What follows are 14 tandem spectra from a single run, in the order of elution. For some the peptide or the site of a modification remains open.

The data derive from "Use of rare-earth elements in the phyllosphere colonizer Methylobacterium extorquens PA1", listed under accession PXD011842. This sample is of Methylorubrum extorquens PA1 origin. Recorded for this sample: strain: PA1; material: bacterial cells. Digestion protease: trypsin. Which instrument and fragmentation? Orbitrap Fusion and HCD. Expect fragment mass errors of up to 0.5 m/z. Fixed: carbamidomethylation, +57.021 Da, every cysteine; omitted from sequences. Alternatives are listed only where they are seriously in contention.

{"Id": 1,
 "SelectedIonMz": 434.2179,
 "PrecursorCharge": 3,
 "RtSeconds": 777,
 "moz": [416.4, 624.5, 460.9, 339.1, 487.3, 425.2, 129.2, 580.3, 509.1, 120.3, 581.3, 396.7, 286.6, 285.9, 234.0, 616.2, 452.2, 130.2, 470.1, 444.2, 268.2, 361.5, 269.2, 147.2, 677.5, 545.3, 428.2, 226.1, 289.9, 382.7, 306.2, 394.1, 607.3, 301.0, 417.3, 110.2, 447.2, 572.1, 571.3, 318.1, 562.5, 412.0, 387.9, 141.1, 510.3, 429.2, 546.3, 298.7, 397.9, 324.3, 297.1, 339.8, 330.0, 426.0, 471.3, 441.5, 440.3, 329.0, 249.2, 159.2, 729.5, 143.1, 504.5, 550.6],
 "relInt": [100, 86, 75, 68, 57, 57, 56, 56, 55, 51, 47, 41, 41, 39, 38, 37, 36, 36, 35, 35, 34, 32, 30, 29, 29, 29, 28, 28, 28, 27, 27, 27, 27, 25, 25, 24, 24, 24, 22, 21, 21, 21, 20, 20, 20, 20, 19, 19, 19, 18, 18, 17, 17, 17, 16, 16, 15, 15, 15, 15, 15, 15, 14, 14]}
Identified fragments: none
Best candidate: unassigned

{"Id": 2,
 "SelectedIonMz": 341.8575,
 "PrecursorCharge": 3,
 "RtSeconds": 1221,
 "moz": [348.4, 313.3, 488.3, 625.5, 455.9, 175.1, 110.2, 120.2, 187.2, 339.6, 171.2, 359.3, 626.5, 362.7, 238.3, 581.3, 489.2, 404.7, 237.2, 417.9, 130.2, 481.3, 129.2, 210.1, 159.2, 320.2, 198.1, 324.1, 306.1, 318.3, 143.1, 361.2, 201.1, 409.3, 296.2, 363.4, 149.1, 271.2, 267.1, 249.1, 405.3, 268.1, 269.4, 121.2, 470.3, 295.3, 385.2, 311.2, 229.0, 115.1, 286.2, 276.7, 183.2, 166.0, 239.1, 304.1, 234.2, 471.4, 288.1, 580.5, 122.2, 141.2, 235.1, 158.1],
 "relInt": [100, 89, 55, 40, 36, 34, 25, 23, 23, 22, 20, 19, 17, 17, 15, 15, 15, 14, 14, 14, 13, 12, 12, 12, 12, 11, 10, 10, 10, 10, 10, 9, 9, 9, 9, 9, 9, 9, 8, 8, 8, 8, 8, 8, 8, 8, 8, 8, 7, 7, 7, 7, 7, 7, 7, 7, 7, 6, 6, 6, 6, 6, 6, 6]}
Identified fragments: none
Best candidate: none found

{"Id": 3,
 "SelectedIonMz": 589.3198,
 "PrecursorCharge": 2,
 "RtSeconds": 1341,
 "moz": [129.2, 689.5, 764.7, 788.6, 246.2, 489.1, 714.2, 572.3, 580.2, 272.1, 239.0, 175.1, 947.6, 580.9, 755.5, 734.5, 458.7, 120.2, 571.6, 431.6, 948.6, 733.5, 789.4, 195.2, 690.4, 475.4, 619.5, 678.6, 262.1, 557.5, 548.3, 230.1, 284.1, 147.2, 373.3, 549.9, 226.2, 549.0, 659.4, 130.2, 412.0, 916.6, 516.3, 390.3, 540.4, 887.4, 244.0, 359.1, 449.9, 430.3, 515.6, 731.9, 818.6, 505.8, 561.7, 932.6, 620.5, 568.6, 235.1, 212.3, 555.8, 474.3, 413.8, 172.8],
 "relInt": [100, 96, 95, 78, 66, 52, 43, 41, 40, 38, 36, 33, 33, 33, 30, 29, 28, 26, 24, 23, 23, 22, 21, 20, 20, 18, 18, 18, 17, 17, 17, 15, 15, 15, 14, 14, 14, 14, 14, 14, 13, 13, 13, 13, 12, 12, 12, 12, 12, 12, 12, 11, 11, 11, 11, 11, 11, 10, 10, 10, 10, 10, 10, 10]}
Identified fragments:
- y1, 175.1
- y7, 764.7
- b2, 230.1
- b2-H2O, 212.3
- p-H2O^2, 580.2
- immonium F, 120.2
Best candidate: QTSPGSFGKLR - long shot

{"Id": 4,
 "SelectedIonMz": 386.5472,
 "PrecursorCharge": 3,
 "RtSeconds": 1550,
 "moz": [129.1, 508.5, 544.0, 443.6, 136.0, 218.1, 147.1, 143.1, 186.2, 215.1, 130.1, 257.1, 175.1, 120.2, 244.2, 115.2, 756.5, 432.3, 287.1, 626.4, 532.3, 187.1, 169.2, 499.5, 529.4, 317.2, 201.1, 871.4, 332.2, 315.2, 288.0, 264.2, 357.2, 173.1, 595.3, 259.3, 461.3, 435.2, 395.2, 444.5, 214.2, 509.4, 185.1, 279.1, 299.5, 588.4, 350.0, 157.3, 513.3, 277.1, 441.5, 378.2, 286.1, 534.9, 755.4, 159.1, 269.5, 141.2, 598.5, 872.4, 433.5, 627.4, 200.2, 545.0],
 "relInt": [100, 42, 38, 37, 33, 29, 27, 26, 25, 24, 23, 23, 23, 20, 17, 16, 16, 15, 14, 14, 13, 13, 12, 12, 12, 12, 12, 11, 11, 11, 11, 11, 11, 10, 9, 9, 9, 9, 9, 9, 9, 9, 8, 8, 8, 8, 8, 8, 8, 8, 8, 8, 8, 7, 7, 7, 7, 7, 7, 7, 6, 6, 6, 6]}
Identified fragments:
- y1, 147.1
- y3, 332.2
- y4, 461.3
- y5, 532.3
- y10^2, 544.0
- b2, 129.1
- b5, 513.3
- b6, 626.4
- y10-H2O^2, 534.9
- a3, 214.2
- b5^2 or y2-H2O, 257.1
Best candidate: AGLRDLAEGQK - very likely
PTMs: none | Share of listed intensity explained: 27%

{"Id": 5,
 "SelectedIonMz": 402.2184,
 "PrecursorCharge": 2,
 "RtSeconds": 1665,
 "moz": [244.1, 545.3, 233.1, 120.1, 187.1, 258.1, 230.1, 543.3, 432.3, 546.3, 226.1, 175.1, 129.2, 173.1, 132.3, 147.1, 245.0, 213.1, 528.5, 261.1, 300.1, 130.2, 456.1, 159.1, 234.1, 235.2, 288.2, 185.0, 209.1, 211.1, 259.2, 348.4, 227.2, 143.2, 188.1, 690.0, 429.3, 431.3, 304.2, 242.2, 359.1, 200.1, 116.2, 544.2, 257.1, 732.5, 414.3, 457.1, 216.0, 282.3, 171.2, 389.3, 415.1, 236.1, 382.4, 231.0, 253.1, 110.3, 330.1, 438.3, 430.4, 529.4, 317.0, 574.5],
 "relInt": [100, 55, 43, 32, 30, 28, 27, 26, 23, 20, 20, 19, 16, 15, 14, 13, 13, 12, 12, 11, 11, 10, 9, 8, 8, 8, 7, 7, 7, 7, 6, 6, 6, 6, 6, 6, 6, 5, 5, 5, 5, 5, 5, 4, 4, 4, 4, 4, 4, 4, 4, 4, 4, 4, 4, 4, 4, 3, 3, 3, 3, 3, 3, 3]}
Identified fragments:
- y1, 147.1
- y2, 244.1
- y3, 359.1
- y4, 456.1
- y5, 543.3
- b2, 261.1
- y1-H2O, 129.2
- y2-H2O, 226.1
- y4-H2O, 438.3
- b3-H2O, 330.1
- a2, 233.1
- immonium F, 120.1
- y5 iso1, 544.2
Best candidate: IFSPDPK - very likely
PTMs: none | Share of listed intensity explained: 38% | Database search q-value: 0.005

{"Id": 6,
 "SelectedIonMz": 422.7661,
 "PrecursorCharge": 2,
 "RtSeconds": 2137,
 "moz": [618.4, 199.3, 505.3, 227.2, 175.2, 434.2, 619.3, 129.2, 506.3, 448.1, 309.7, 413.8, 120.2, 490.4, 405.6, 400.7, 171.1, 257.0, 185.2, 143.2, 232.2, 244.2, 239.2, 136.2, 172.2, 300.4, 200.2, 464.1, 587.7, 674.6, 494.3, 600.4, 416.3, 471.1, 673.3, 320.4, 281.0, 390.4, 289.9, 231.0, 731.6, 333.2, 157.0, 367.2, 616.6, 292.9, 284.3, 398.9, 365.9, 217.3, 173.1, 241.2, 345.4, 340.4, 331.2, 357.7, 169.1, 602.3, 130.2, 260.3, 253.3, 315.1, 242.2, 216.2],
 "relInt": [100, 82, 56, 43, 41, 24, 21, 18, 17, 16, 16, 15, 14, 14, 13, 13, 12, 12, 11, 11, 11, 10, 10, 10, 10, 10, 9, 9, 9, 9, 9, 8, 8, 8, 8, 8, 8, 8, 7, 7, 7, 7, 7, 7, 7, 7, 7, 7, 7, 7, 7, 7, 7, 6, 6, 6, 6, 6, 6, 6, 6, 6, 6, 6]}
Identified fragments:
- y1, 175.2
- y3, 333.2
- y4, 434.2
- y5, 505.3
- y5^2, 253.3
- y6, 618.4
- y6^2, 309.7
- y7, 731.6
- b2, 227.2
- b3, 340.4
- y1-H2O, 157.0
- b5-H2O, 494.3
- a2, 199.3
- p-H2O^2, 413.8
- y5 iso1, 506.3
- y6 iso1, 619.3
Best candidate: LILATGTR - toss-up / LLIATGTR - long shot
Mass alone cannot separate the I and L versions.

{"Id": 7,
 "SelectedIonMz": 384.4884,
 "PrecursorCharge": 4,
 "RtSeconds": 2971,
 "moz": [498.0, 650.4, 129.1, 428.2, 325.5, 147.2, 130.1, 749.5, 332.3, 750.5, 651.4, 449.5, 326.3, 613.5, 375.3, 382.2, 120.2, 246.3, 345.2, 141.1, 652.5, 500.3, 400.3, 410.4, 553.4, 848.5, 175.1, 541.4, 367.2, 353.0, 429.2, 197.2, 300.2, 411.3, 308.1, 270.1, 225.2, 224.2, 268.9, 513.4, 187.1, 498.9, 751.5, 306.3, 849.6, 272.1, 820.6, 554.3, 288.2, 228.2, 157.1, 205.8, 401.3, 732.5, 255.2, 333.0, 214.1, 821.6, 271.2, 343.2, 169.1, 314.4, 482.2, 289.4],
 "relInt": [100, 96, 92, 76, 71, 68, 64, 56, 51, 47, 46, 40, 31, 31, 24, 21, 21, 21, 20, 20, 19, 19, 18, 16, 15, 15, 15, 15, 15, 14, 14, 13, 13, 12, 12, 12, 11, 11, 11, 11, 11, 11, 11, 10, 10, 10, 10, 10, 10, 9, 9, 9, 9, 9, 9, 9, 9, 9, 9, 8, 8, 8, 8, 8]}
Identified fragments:
- y1, 147.2
- y2, 246.3
- y3, 345.2
- y8^2, 449.5
- y9^2, 498.0
- y9^3, 332.3
- b4, 428.2
- b5, 541.4
- y1-H2O, 129.1
- y2-H2O, 228.2
- b2-H2O, 224.2
- b2-NH3, 225.2
- a2, 214.1
- a3, 343.2
- b4 iso1, 429.2
Best candidate: KIEGLPARLPDVVK - very likely
PTMs: none | Share of listed intensity explained: 36% | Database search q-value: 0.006

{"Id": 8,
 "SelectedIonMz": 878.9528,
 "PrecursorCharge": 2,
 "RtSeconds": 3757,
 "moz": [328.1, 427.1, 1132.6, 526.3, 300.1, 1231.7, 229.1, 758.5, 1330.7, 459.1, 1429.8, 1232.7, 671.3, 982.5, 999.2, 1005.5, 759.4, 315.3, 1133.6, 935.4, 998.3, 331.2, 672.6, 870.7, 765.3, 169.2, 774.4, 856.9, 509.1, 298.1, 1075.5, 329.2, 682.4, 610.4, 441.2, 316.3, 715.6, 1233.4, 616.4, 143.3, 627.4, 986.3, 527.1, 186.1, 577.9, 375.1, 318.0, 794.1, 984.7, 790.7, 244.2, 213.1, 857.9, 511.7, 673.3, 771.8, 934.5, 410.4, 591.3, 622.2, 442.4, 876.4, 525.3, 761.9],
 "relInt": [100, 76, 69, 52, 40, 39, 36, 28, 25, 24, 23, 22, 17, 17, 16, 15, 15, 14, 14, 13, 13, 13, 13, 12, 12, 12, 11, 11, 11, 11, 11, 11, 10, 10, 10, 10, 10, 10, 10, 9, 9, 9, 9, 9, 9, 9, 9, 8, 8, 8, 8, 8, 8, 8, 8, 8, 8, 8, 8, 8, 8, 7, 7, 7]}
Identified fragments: none
Best candidate: unidentified

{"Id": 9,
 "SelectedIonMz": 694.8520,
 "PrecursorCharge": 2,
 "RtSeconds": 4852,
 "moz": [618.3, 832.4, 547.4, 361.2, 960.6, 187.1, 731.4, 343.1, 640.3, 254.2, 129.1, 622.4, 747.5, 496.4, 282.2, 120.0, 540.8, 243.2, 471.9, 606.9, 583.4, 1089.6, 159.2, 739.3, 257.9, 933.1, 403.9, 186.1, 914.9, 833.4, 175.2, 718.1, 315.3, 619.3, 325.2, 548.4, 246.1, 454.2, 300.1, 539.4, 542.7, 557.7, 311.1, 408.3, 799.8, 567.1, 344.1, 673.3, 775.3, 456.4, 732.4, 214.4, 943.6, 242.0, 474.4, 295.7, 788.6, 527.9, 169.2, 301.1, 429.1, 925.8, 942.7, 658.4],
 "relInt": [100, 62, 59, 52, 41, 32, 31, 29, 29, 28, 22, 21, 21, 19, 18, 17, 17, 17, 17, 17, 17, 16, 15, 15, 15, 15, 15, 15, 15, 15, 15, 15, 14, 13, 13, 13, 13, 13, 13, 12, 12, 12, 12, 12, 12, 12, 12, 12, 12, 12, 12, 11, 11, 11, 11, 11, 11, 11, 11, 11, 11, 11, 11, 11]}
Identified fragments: none
Best candidate: not identified

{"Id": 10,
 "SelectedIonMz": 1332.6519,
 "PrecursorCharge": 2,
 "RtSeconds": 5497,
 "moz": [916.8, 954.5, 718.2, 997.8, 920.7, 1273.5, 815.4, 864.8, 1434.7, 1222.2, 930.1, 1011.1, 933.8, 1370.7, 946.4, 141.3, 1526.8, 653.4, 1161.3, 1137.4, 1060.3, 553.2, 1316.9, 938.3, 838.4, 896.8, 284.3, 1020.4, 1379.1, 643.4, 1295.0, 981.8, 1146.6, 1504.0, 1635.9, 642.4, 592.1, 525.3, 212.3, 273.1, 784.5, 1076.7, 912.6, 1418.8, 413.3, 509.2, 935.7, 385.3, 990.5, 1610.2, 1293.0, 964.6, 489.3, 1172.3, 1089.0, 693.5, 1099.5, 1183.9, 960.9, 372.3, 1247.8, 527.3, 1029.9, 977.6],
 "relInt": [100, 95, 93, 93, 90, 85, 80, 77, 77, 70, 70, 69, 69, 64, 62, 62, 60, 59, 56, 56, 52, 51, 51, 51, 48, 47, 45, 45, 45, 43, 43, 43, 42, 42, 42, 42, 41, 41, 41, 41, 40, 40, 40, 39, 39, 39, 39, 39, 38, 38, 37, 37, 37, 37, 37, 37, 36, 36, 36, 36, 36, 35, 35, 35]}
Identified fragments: none
Best candidate: unassigned

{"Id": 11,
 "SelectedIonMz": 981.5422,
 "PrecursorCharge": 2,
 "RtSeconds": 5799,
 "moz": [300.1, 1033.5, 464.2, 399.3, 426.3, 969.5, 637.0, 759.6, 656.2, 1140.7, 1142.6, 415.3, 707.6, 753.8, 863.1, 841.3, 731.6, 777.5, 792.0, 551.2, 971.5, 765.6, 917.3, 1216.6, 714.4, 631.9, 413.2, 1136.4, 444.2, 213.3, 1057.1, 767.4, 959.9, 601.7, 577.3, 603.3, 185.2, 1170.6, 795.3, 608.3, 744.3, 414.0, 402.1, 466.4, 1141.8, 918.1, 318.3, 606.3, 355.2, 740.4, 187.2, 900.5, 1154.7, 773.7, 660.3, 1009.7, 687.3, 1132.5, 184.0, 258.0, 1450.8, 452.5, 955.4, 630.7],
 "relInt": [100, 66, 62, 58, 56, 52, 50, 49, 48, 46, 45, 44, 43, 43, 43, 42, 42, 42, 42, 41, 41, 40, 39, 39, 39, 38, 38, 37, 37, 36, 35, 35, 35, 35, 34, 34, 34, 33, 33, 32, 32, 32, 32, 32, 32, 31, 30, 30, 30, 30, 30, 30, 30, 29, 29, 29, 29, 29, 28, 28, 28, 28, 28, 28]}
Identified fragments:
- y4, 464.2
- y5, 551.2
- y7, 765.6
- y14, 1450.8
- b3, 300.1
- b4, 413.2
- b10, 955.4
- b2-NH3, 184.0
Best candidate: SLVIVADGTVELTLSGPYK - likely

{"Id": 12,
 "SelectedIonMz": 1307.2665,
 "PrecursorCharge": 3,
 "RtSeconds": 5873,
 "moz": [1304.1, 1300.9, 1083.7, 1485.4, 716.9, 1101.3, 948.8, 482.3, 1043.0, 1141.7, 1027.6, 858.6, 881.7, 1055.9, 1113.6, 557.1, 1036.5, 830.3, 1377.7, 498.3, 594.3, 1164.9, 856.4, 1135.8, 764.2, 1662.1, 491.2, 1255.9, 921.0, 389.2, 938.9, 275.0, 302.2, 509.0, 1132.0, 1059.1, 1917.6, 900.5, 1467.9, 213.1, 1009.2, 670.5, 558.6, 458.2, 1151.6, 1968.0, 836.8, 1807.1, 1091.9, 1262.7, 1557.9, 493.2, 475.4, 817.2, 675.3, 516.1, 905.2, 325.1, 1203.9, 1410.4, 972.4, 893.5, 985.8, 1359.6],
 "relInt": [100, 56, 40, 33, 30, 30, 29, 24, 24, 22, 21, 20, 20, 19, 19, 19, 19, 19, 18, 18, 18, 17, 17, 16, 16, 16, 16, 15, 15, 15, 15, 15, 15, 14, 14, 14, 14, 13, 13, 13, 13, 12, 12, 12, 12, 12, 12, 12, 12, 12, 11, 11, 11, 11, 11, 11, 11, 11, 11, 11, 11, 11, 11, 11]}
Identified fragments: none
Best candidate: no confident match

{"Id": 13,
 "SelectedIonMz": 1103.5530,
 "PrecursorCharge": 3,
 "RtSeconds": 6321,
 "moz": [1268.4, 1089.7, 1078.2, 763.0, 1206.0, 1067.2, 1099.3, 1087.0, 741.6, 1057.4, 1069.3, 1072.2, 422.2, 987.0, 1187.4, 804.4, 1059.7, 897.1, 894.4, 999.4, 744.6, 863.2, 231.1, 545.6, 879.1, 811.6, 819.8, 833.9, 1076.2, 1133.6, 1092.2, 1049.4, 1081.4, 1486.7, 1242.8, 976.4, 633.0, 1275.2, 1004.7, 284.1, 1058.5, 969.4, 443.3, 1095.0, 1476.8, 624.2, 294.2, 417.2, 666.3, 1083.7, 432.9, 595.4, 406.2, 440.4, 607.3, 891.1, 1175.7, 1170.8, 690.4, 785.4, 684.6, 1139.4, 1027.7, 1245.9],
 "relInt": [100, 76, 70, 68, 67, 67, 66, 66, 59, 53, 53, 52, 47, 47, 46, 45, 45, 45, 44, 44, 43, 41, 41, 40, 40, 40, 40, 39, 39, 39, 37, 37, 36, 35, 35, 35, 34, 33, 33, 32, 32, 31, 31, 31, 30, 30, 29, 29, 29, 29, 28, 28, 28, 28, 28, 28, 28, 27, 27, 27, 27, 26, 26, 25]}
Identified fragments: none
Best candidate: none found

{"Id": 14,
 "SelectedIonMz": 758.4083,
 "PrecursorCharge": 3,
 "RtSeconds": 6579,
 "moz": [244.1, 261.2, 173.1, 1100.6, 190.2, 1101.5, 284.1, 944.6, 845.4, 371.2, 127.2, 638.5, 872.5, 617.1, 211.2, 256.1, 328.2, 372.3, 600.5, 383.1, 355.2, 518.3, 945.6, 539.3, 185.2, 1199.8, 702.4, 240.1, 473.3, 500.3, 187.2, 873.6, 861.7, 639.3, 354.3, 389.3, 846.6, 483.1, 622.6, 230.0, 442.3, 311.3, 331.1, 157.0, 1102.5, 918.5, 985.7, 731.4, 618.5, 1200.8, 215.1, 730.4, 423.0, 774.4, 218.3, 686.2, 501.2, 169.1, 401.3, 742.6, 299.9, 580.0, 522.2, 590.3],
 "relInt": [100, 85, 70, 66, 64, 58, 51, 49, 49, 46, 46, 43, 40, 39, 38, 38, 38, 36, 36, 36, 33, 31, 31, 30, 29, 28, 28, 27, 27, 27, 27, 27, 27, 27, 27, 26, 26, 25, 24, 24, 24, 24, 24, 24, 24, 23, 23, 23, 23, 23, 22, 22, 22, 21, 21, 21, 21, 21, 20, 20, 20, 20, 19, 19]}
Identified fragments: none
Best candidate: unidentified